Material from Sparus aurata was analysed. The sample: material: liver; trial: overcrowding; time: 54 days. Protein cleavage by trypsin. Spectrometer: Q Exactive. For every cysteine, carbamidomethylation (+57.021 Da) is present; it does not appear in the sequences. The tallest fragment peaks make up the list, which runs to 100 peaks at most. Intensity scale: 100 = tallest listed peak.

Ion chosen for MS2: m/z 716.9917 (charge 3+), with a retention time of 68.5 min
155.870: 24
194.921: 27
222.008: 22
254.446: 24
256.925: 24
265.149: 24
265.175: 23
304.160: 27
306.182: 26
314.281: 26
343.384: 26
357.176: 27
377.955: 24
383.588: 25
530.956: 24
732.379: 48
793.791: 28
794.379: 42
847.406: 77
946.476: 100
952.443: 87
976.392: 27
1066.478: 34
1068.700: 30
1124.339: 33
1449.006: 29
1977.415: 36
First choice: VNEHTLDQEMSAYNNVER
Conf.: 60%
Observed mass: 2147.953 Da
Explained peaks: y8+ (952.443), y7-H2O+ (847.406), y6+ (794.379), b9+ (1066.478), y2+ (304.160), internal-LDQ (357.176)